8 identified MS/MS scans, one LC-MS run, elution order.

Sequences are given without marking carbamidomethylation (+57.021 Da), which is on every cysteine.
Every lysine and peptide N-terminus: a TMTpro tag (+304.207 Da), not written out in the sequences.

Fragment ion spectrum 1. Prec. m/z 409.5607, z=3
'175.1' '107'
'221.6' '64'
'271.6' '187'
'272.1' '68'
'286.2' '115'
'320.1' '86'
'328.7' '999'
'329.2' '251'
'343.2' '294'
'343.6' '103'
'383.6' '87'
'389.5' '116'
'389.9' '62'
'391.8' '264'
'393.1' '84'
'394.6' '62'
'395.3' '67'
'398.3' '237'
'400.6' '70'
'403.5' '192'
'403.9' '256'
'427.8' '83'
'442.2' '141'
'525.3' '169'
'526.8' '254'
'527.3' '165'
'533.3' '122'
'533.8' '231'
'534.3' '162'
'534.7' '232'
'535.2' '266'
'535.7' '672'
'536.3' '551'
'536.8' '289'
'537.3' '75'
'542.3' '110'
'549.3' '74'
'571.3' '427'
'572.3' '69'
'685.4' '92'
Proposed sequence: HENPNRR (prob. 0.99)
Precursor mass error: +0.2 ppm; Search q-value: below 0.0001; Organism: Streptomyces formicae
Ions assigned:
'175.1' '107' = y1
'221.6' '64' = b1^2
'271.6' '187' = y4^2
'272.1' '68' = ?
'286.2' '115' = b2^2
'320.1' '86' = ?
'328.7' '999' = y5^2
'329.2' '251' = ?
'343.2' '294' = b3^2
'343.6' '103' = ?
'383.6' '87' = ?
'389.5' '116' = ?
'389.9' '62' = ?
'391.8' '264' = b4^2
'393.1' '84' = y6^2
'394.6' '62' = ?
'395.3' '67' = ?
'398.3' '237' = ?
'400.6' '70' = ?
'403.5' '192' = ?
'403.9' '256' = parent-H2O^3
'427.8' '83' = ?
'442.2' '141' = b1
'525.3' '169' = ?
'526.8' '254' = b6^2
'527.3' '165' = ?
'533.3' '122' = ?
'533.8' '231' = ?
'534.3' '162' = ?
'534.7' '232' = ?
'535.2' '266' = ?
'535.7' '672' = ?
'536.3' '551' = ?
'536.8' '289' = ?
'537.3' '75' = ?
'542.3' '110' = y4
'549.3' '74' = ?
'571.3' '427' = b2
'572.3' '69' = b2 13C
'685.4' '92' = b3

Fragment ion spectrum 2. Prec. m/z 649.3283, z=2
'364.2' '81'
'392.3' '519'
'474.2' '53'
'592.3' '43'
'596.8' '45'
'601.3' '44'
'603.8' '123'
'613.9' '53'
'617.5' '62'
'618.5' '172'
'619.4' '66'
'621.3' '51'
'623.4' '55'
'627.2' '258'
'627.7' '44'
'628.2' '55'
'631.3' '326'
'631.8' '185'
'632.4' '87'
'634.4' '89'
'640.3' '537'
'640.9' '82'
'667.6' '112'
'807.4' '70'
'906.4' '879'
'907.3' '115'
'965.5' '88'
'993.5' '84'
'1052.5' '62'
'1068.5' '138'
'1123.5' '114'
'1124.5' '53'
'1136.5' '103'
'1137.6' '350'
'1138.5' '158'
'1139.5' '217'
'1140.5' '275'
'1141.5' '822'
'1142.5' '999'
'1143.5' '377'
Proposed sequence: SPCGTGTSAR (prob. 0.99)
Precursor mass error: +0.3 ppm; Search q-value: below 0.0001; Organism: Streptomyces formicae
Ions assigned:
'364.2' '81' = a1
'392.3' '519' = b1
'474.2' '53' = y5-NH3
'592.3' '43' = y6
'596.8' '45' = ?
'601.3' '44' = ?
'603.8' '123' = ?
'613.9' '53' = ?
'617.5' '62' = ?
'618.5' '172' = ?
'619.4' '66' = ?
'621.3' '51' = a3
'623.4' '55' = ?
'627.2' '258' = ?
'627.7' '44' = ?
'628.2' '55' = ?
'631.3' '326' = b3-H2O
'631.8' '185' = ?
'632.4' '87' = ?
'634.4' '89' = ?
'640.3' '537' = parent-H2O^2
'640.9' '82' = ?
'667.6' '112' = ?
'807.4' '70' = b5
'906.4' '879' = y9
'907.3' '115' = y9 13C
'965.5' '88' = b7
'993.5' '84' = ?
'1052.5' '62' = b8
'1068.5' '138' = ?
'1123.5' '114' = b9
'1124.5' '53' = b9 13C
'1136.5' '103' = ?
'1137.6' '350' = ?
'1138.5' '158' = ?
'1139.5' '217' = ?
'1140.5' '275' = ?
'1141.5' '822' = ?
'1142.5' '999' = ?
'1143.5' '377' = ?

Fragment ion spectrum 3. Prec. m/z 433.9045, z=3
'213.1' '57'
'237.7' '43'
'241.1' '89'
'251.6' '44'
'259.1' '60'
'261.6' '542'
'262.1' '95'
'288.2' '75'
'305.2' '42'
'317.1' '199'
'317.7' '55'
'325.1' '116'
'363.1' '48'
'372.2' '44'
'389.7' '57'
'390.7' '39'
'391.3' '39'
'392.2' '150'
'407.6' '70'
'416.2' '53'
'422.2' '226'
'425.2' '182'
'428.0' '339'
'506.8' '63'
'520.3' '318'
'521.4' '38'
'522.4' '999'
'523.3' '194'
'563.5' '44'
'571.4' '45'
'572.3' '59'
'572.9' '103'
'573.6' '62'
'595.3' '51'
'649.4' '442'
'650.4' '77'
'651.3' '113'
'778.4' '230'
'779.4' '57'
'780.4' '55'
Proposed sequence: SQEEPHLR (prob. 0.99)
Precursor mass error: +1.0 ppm; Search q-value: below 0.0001; Organism: Streptomyces formicae
Ions assigned:
'213.1' '57' = y3^2
'237.7' '43' = ?
'241.1' '89' = ?
'251.6' '44' = ?
'259.1' '60' = ?
'261.6' '542' = y4^2
'262.1' '95' = ?
'288.2' '75' = y2
'305.2' '42' = ?
'317.1' '199' = y5-H2O^2
'317.7' '55' = ?
'325.1' '116' = b3^2
'363.1' '48' = ?
'372.2' '44' = ?
'389.7' '57' = b4^2
'390.7' '39' = ?
'391.3' '39' = ?
'392.2' '150' = b1
'407.6' '70' = ?
'416.2' '53' = ?
'422.2' '226' = ?
'425.2' '182' = y3
'428.0' '339' = parent-H2O^3
'506.8' '63' = b6^2
'520.3' '318' = b2
'521.4' '38' = b2 13C
'522.4' '999' = y4
'523.3' '194' = y4 13C
'563.5' '44' = b7^2
'571.4' '45' = ?
'572.3' '59' = ?
'572.9' '103' = ?
'573.6' '62' = ?
'595.3' '51' = ?
'649.4' '442' = b3
'650.4' '77' = b3 13C
'651.3' '113' = y5
'778.4' '230' = b4
'779.4' '57' = b4 13C
'780.4' '55' = ?

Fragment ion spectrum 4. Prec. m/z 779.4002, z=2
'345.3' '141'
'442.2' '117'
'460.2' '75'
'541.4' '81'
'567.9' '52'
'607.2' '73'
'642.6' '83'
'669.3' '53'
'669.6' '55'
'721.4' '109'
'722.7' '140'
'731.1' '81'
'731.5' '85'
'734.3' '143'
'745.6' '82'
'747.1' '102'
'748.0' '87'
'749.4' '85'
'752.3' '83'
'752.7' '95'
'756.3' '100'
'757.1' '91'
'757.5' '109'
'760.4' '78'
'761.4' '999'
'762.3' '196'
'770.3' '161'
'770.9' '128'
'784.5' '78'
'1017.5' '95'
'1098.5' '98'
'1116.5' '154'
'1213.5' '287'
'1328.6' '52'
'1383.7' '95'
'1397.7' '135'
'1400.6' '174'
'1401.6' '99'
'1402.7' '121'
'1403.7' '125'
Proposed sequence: HVQDNAEDAVR (prob. 0.99)
Precursor mass error: -0.6 ppm; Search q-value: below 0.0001; Organism: Streptomyces formicae
Ions assigned:
'345.3' '141' = y3
'442.2' '117' = b1
'460.2' '75' = y4
'541.4' '81' = b2
'567.9' '52' = ?
'607.2' '73' = b8^2
'642.6' '83' = ?
'669.3' '53' = b3
'669.6' '55' = ?
'721.4' '109' = ?
'722.7' '140' = ?
'731.1' '81' = ?
'731.5' '85' = ?
'734.3' '143' = ?
'745.6' '82' = ?
'747.1' '102' = ?
'748.0' '87' = ?
'749.4' '85' = ?
'752.3' '83' = ?
'752.7' '95' = ?
'756.3' '100' = y7-H2O or a4
'757.1' '91' = ?
'757.5' '109' = ?
'760.4' '78' = ?
'761.4' '999' = ?
'762.3' '196' = ?
'770.3' '161' = parent-H2O^2
'770.9' '128' = ?
'784.5' '78' = b4
'1017.5' '95' = y9
'1098.5' '98' = b7
'1116.5' '154' = y10
'1213.5' '287' = b8
'1328.6' '52' = ?
'1383.7' '95' = b10
'1397.7' '135' = ?
'1400.6' '174' = ?
'1401.6' '99' = ?
'1402.7' '121' = ?
'1403.7' '125' = ?

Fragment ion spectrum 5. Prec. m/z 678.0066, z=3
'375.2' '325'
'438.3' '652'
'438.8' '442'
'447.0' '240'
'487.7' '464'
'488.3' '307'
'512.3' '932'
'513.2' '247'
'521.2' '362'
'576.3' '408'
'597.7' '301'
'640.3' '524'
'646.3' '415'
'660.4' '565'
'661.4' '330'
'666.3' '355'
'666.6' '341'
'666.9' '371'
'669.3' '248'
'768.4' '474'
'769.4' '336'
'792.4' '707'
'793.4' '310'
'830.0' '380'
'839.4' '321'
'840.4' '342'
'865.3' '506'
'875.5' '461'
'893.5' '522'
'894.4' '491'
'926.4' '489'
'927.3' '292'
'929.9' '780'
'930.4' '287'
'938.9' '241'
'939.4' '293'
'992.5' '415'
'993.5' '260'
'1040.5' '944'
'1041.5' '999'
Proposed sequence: AEASETVNSAQQHAER (prob. 0.99)
Precursor mass error: +1.9 ppm; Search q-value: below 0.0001; Organism: Streptomyces formicae
Ions assigned:
'375.2' '325' = y3
'438.3' '652' = ?
'438.8' '442' = ?
'447.0' '240' = ?
'487.7' '464' = ?
'488.3' '307' = ?
'512.3' '932' = y4
'513.2' '247' = y4 13C
'521.2' '362' = y9^2
'576.3' '408' = b3
'597.7' '301' = ?
'640.3' '524' = y5
'646.3' '415' = ?
'660.4' '565' = ?
'661.4' '330' = ?
'666.3' '355' = ?
'666.6' '341' = ?
'666.9' '371' = ?
'669.3' '248' = ?
'768.4' '474' = y6
'769.4' '336' = ?
'792.4' '707' = b5
'793.4' '310' = b5 13C
'830.0' '380' = ?
'839.4' '321' = y7
'840.4' '342' = ?
'865.3' '506' = ?
'875.5' '461' = ?
'893.5' '522' = b6
'894.4' '491' = ?
'926.4' '489' = y8
'927.3' '292' = y8 13C
'929.9' '780' = b15^2
'930.4' '287' = ?
'938.9' '241' = ?
'939.4' '293' = ?
'992.5' '415' = b7
'993.5' '260' = b7 13C
'1040.5' '944' = y9
'1041.5' '999' = ?

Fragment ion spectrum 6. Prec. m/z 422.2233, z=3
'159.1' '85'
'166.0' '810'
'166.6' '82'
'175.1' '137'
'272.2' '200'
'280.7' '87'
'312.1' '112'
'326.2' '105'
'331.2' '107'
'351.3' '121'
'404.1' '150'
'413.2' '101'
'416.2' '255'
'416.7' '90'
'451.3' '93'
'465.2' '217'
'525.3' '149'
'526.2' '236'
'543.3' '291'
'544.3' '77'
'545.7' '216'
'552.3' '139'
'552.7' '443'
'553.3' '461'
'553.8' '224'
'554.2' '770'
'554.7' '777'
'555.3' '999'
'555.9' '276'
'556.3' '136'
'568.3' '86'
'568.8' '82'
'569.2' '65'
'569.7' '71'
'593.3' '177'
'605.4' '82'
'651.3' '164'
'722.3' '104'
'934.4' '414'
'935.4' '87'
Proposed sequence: CWAPDRR (prob. 0.99)
Precursor mass error: +1.1 ppm; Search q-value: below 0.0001; Organism: Streptomyces formicae
Ions assigned:
'159.1' '85' = immonium W
'166.0' '810' = y2^2
'166.6' '82' = ?
'175.1' '137' = y1
'272.2' '200' = y4^2
'280.7' '87' = ?
'312.1' '112' = ?
'326.2' '105' = ?
'331.2' '107' = y2
'351.3' '121' = ?
'404.1' '150' = ?
'413.2' '101' = ?
'416.2' '255' = parent-H2O^3
'416.7' '90' = ?
'451.3' '93' = ?
'465.2' '217' = b1
'525.3' '149' = y4-H2O
'526.2' '236' = y4-NH3
'543.3' '291' = y4
'544.3' '77' = y4 13C
'545.7' '216' = b6^2
'552.3' '139' = ?
'552.7' '443' = ?
'553.3' '461' = ?
'553.8' '224' = ?
'554.2' '770' = ?
'554.7' '777' = ?
'555.3' '999' = ?
'555.9' '276' = ?
'556.3' '136' = ?
'568.3' '86' = ?
'568.8' '82' = ?
'569.2' '65' = ?
'569.7' '71' = ?
'593.3' '177' = ?
'605.4' '82' = ?
'651.3' '164' = b2
'722.3' '104' = b3
'934.4' '414' = b5
'935.4' '87' = b5 13C

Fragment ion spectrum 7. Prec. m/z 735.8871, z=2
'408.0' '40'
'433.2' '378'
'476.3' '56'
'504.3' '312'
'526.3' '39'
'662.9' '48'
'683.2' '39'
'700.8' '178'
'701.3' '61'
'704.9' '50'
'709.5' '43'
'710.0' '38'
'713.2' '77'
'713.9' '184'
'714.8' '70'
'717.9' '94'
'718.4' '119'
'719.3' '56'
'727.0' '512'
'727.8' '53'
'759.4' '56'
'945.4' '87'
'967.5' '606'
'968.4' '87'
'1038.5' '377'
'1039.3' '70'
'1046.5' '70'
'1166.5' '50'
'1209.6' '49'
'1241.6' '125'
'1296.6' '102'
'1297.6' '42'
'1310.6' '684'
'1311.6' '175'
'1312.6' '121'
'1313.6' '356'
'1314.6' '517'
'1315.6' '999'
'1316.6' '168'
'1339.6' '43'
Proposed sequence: QAPGTWTYSR (prob. 0.99)
Precursor mass error: +0.6 ppm; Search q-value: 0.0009; Organism: Streptomyces formicae
Ions assigned:
'408.0' '40' = ?
'433.2' '378' = b1
'476.3' '56' = a2
'504.3' '312' = b2
'526.3' '39' = y4
'662.9' '48' = ?
'683.2' '39' = ?
'700.8' '178' = ?
'701.3' '61' = ?
'704.9' '50' = ?
'709.5' '43' = ?
'710.0' '38' = ?
'713.2' '77' = ?
'713.9' '184' = ?
'714.8' '70' = ?
'717.9' '94' = ?
'718.4' '119' = ?
'719.3' '56' = ?
'727.0' '512' = parent-H2O^2
'727.8' '53' = ?
'759.4' '56' = b5
'945.4' '87' = b6
'967.5' '606' = y8
'968.4' '87' = y8 13C
'1038.5' '377' = y9
'1039.3' '70' = y9 13C
'1046.5' '70' = b7
'1166.5' '50' = ?
'1209.6' '49' = b8
'1241.6' '125' = ?
'1296.6' '102' = b9
'1297.6' '42' = b9 13C
'1310.6' '684' = ?
'1311.6' '175' = ?
'1312.6' '121' = ?
'1313.6' '356' = ?
'1314.6' '517' = ?
'1315.6' '999' = ?
'1316.6' '168' = ?
'1339.6' '43' = ?

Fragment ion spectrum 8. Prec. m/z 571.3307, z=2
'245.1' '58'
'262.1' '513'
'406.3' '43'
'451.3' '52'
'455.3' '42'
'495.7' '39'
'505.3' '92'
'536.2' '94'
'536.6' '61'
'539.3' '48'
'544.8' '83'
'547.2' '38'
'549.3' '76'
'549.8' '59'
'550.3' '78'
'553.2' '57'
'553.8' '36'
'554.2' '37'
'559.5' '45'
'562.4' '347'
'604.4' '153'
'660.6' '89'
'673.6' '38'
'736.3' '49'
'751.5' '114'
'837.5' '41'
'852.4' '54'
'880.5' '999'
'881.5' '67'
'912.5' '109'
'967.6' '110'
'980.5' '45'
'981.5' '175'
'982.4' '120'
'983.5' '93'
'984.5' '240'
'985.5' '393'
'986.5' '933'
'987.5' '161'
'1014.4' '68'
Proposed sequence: TVVFESR (prob. 0.99)
Precursor mass error: +0.4 ppm; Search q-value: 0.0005; Organism: Streptomyces formicae
Ions assigned:
'245.1' '58' = y2-NH3
'262.1' '513' = y2
'406.3' '43' = b1
'451.3' '52' = ?
'455.3' '42' = ?
'495.7' '39' = ?
'505.3' '92' = b2
'536.2' '94' = ?
'536.6' '61' = ?
'539.3' '48' = ?
'544.8' '83' = ?
'547.2' '38' = ?
'549.3' '76' = ?
'549.8' '59' = ?
'550.3' '78' = ?
'553.2' '57' = ?
'553.8' '36' = ?
'554.2' '37' = ?
'559.5' '45' = ?
'562.4' '347' = parent-H2O^2
'604.4' '153' = b3
'660.6' '89' = ?
'673.6' '38' = ?
'736.3' '49' = y6
'751.5' '114' = b4
'837.5' '41' = ?
'852.4' '54' = a5
'880.5' '999' = b5
'881.5' '67' = b5 13C
'912.5' '109' = ?
'967.6' '110' = b6
'980.5' '45' = ?
'981.5' '175' = ?
'982.4' '120' = ?
'983.5' '93' = ?
'984.5' '240' = ?
'985.5' '393' = ?
'986.5' '933' = ?
'987.5' '161' = ?
'1014.4' '68' = ?

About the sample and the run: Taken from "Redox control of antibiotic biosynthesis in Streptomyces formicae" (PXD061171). The sample was prepared from Streptomyces formicae. The sample: material: whole-cell biomass; medium: SFM agar; time: 5 days growth. The protein sample was treated with trypsin for digestion. Data were collected with CID fragmentation on Orbitrap Eclipse. The fragment scans are low resolution (about ±0.5 m/z).